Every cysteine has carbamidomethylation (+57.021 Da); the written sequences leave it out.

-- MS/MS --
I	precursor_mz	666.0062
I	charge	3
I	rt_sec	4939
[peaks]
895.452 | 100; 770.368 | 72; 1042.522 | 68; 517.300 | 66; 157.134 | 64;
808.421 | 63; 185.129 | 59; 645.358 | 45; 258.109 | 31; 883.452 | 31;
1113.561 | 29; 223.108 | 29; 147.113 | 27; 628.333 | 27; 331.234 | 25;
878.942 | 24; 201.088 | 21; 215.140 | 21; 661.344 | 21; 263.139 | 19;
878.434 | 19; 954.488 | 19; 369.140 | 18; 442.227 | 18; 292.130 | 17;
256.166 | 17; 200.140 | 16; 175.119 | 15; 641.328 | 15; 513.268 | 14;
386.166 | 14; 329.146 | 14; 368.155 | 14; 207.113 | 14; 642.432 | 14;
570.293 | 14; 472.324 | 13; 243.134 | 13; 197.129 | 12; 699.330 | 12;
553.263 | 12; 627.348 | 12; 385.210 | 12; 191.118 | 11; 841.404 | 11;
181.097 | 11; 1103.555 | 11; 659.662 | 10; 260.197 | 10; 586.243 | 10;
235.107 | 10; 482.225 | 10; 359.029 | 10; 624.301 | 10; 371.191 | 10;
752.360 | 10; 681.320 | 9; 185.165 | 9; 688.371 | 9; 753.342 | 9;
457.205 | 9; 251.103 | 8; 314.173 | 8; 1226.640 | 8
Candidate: ALAEQGAELAFSYQGEALK
Reliability: confident
Modifications: none
Chemical formula: C89H138N22O30
Calculated monoisotopic mass: 1994.9949 Da
Bonds covered: 16 of 18
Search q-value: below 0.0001
Source protein: Enoyl-[acyl-carrier-protein] reductase [NADH] (Pden_0857, A1B0C5)
Residues: 33-51
Taxon: Paracoccus denitrificans
Observed mass: 1994.997 Da
Marked peaks:
* 147.113 = y1
* 260.197 = y2
* 331.234 = y3
* 517.300 = y5
* 645.358 = y6
* 808.421 = y7
* 895.452 = y8
* 1042.522 = y9
* 1113.561 = y10
* 1226.640 = y11
* 185.129 = b2
* 256.166 = b3
* 385.210 = b4
* 513.268 = b5
* 570.293 = b6
* 641.328 = b7
* 770.368 = b8
* 883.452 = b9
* 954.488 = b10
* 627.348 = y6-H2O
* 628.333 = y6-NH3
* 878.434 = y8-NH3
* 553.263 = b6-NH3
* 624.301 = b7-NH3
* 752.360 = b8-H2O
* 753.342 = b8-NH3
* 157.134 = a2
* 201.088 = internal AE
* 207.113 = internal FS-CO
* 215.140 = internal EL-CO
* 223.108 = internal SY-CO
* 235.107 = internal FS
* 243.134 = internal EL
* 251.103 = internal SY
* 258.109 = internal EQ
* 292.130 = internal YQ
* 314.173 = internal LAE
* 329.146 = internal AEQ
* 371.191 = internal GAEL
* 386.166 = internal AEQG
* 442.227 = internal LAEQ

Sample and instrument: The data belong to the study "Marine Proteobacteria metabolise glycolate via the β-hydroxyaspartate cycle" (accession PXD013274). This sample is of Paracoccus denitrificans PD1222 origin. Mid-exponential cells in minimal medium with succinate or glycolate; SDS lysis with heat and sonication, TCEP reduction, iodoacetamide alkylation, SP3 cleanup, trypsin digestion, C18 desalting; LC-MS/MS on Q Exactive. Digestion enzyme: trypsin. The instrument used was Q Exactive.